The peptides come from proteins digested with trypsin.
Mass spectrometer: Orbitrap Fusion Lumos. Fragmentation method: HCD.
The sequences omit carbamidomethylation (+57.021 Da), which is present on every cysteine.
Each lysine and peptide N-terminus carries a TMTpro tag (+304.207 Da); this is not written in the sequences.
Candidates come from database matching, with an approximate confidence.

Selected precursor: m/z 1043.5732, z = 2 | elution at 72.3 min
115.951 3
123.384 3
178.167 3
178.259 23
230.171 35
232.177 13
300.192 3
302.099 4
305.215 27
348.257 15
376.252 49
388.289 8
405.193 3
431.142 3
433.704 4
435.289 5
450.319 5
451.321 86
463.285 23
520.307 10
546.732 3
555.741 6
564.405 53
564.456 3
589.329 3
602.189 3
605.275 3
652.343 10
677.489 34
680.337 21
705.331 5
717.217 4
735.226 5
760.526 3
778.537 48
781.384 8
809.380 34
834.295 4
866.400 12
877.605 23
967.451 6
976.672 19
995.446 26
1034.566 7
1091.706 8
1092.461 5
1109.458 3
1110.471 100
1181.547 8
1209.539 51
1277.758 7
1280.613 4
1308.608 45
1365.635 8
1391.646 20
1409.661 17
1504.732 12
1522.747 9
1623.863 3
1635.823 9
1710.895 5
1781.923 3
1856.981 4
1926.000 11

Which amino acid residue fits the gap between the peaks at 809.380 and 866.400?
Delta = 57.020; match: glycine (G) (residue mass 57.021).

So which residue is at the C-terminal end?
Lysine, symbol K.

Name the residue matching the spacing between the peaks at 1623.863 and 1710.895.
With a residue mass of 87.032, serine (S) matches the gap of 87.032.

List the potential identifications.
ASGCEGEDVVTLLK, very strong

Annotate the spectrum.
int VVT	300.192
int GED	302.099
cleaved tag	305.215
a1	348.257
b1	376.252
int EGED	431.142
a2	435.289
y1	451.321
b2	463.285
b3	520.307
y2	564.405
a4	652.343
y3	677.489
b4	680.337
y4-H2O	760.526
y4	778.537
a5	781.384
b5	809.380
b6	866.400
y5	877.605
a7	967.451
y6	976.672
b7	995.446
precursor-H2O²⁺	1034.566
y7	1091.706
b8-H2O	1092.461
b8	1110.471
a9	1181.547
b9	1209.539
y9	1277.758
a10	1280.613
b10	1308.608
b11-H2O	1391.646
b11	1409.661
b12-H2O	1504.732
b12	1522.747
y12	1623.863
b13	1635.823
y13	1710.895

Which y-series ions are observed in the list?
y1, y2, y3, y4, y5, y6, y7, y9, y12 and y13.